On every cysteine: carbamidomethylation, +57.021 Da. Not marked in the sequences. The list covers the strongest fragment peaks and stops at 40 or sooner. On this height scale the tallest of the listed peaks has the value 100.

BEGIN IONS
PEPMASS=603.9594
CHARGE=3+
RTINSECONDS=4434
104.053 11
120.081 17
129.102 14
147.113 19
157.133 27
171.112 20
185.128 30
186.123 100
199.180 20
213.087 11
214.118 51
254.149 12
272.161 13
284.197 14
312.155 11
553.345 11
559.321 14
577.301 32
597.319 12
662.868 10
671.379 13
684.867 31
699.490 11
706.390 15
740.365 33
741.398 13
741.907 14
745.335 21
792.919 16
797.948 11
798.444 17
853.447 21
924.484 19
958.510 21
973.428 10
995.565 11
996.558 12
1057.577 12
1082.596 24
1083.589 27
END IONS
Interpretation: KGESEDVVEMFGNQLK, probability 90%
Elemental formula: C77H124N20O28S
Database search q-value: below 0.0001
Measured neutral mass: 1808.856 Da
Peak identities: 186.123 [b2], 745.335 [b7], 147.113 [y1], 120.081 [F immonium], 706.390 [y6], 129.102 [y1-H2O], 559.321 [y5], 104.053 [M immonium]
Looks chimeric with: VALALYPVSM[Oxidation]K [z=2] - 171.112 [b2], 284.197 [b3], 577.301 [y5], 740.365 [y6], 853.447 [y7], 924.484 [y8]

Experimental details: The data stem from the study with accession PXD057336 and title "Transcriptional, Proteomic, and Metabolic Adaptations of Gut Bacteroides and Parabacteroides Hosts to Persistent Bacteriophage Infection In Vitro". Enzymatic digestion was performed using trypsin. Precursors were fragmented using HCD; instrument: Orbitrap Exploris 480.